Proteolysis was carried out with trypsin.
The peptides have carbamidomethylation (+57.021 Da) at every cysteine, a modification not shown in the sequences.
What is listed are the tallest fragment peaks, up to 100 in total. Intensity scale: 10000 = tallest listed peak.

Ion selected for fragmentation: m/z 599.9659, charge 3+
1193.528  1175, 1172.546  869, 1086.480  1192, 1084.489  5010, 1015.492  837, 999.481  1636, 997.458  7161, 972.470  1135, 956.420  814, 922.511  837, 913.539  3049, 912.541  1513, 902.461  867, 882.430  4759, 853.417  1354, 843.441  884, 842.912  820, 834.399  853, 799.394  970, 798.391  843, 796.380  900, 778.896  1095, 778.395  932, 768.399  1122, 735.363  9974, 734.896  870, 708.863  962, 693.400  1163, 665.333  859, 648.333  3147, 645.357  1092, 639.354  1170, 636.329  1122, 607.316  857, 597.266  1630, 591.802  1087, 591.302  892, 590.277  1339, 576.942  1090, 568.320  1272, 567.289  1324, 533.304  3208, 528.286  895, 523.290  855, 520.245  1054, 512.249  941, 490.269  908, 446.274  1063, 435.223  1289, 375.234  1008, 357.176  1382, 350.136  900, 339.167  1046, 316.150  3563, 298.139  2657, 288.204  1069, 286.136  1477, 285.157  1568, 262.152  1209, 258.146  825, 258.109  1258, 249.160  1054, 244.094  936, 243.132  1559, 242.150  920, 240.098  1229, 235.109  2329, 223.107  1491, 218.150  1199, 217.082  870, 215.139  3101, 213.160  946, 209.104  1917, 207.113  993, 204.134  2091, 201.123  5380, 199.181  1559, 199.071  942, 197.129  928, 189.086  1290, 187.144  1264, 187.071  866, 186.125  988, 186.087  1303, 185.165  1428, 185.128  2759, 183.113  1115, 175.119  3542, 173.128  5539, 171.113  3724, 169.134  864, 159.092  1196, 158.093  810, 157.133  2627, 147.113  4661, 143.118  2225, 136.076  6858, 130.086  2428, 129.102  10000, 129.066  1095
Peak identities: 147.113 (y1 +K), 204.134 (y2 +G), 568.320 (y6), 639.354 (y7 +A), 768.399 (y8 +E), 1172.546 (y12), 171.113 (b2 +LG), 242.150 (b3 +A), 357.176 (b4 +D), 129.102 (y1-H2O), 130.086 (y1-NH3), 186.125 (y2-H2O), 339.167 (b4-H2O), 143.118 (a2)
Candidates, best first:
- LGADAVVAEGM[Oxidation]EAGGHIGK - 99%
PTMs: oxidation on M11
Molecular formula: C75H124N22O27S
Precursor error: +1.8 ppm
Measured neutral mass: 1796.876 Da